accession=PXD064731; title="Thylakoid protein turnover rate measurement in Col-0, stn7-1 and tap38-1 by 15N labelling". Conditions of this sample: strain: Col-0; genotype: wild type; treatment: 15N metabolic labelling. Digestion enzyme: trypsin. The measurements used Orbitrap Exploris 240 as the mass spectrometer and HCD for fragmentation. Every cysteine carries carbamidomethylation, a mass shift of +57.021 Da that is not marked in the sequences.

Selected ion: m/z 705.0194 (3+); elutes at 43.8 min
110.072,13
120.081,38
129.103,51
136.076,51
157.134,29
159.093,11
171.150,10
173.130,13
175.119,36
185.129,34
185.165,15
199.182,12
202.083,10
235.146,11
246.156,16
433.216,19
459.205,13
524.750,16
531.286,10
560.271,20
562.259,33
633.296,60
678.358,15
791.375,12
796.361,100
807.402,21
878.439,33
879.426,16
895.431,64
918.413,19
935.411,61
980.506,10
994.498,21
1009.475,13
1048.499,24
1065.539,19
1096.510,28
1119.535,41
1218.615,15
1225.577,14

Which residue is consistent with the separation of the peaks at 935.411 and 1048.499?
Taking the difference yields 113.088, in agreement with leucine or isoleucine (L/I), residue mass 113.084.

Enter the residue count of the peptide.
It contains 19 residues.

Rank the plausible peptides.
- KQEFEDSAIAVVYAENSGR	near certain

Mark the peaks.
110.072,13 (?)
120.081,38 (b2-H2O^2+)
129.103,51 (?)
136.076,51 (imm. Y)
157.134,29 (?)
159.093,11 (?)
171.150,10 (?)
173.130,13 (?)
175.119,36 (y1)
185.129,34 (?)
185.165,15 (?)
199.182,12 (?)
202.083,10 (NS internal)
235.146,11 (?)
246.156,16 (?)
433.216,19 (y4)
459.205,13 (b8-H2O^2+)
524.750,16 (b9^2+)
531.286,10 (?)
560.271,20 (b10^2+)
562.259,33 (y5)
633.296,60 (y6)
678.358,15 (?)
791.375,12 (?)
796.361,100 (y7)
807.402,21 (?)
878.439,33 (?)
879.426,16 (?)
895.431,64 (y8)
918.413,19 (?)
935.411,61 (b8)
980.506,10 (?)
994.498,21 (y9)
1009.475,13 (?)
1048.499,24 (b9)
1065.539,19 (y10)
1096.510,28 (?)
1119.535,41 (b10)
1218.615,15 (b11)
1225.577,14 (?)
Likely co-fragmented peptide: LAESMAEFVEQR, charge 2, m/z 705.35; its peaks: 185.129 b2, 531.286 y4, 678.358 y5, 807.402 y6, 878.439 y7, 1009.475 y8, 1096.510 y9